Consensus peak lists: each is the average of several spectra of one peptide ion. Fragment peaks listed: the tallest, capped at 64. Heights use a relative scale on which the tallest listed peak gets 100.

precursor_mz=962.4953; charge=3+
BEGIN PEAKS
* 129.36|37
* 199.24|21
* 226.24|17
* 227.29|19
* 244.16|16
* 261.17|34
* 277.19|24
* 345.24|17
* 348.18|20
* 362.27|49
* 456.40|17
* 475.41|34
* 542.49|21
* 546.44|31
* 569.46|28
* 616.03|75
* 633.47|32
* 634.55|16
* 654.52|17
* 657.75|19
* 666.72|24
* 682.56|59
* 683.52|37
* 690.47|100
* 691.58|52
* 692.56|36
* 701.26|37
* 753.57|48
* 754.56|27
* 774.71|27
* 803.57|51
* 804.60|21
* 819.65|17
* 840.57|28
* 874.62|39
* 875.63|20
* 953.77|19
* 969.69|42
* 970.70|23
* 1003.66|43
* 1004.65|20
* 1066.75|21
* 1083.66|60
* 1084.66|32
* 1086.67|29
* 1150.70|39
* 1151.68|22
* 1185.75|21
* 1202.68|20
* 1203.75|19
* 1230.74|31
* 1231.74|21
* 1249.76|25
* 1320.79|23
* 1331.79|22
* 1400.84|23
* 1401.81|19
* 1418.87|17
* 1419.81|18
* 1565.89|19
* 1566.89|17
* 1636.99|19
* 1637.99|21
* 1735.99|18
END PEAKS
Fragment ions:
mz,ion
261.17,y2+
362.27,y3+
475.41,y4+
546.44,y5+
633.47,y6+
690.47,y7+
803.57,y8+
874.62,y9+
1003.66,y10+
1150.70,y11+
1249.76,y12+
1320.79,y13+
456.40,b4+
569.46,b5+
682.56,b6+
753.57,b7+
840.57,b8+
969.69,b9+
1083.66,b10+
542.49,b10++
1230.74,b11+
616.03,b11++
1331.79,b12+
666.72,b12++
1418.87,b13+
1565.89,b14+
1636.99,b15+
1735.99,b16+
244.16,y2-NH3+
345.24,y3-NH3+
1400.84,b13-H2O+
774.71,b14-H2O++
654.52,a6+
129.36,a1+ or y1-H2O+
634.55,y6+ isotope
691.58,y7+ isotope
754.56,b7+ isotope
804.60,y8+ isotope
875.63,y9+ isotope
970.70,b9+ isotope
1004.65,y10+ isotope
1084.66,b10+ isotope
1151.68,y11+ isotope
1401.81,b13-H2O+ isotope
1419.81,b13+ isotope
1566.89,b14+ isotope
Putative peptide: RGIELIASENFTSFAVM(ox)EALGSALTNK
How sure: firm
Alternatives: n/a
Molecular formula: C126H205N33O42S; Monoisotopic mass: 2884.4641 Da; Matched intensity: 78%; Cleavages seen: 22 of 26

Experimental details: The biological material was derived from Zea mays. Fragmentation method: HCD. Fragment m/z values are accurate only to about 0.5.